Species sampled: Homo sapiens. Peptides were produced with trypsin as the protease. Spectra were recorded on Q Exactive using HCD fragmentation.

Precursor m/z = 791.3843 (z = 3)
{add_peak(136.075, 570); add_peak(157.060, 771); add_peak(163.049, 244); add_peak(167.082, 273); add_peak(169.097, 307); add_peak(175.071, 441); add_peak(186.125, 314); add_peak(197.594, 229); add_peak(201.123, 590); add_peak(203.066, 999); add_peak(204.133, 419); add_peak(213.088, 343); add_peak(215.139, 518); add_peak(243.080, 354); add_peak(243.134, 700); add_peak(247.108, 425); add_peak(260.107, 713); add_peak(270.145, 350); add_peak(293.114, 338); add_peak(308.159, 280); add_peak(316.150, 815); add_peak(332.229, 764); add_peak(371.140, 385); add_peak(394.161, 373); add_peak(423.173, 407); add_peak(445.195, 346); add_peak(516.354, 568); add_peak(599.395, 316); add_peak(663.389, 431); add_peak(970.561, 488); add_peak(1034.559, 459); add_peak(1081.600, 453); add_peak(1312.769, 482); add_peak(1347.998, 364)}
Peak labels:
136.075	Imm-Y
175.071	a2
186.125	y1-H2O
203.066	b2
204.133	y1
316.150	b3
332.229	y2
394.161	int. YET
423.173	int. MQY
445.195	b4
516.354	y4
663.389	y5
970.561	y8-CH4SO
1034.559	y8
Sequences that fit:
1. SDLEMQYETLQEELM[+15.9949]ALKK[+57.0215]: 30%
2. SDLEMQYETLQEELM[+15.9949]ALK[+57.0215]K: 10%
Precursor neutral mass: 2371.131 Da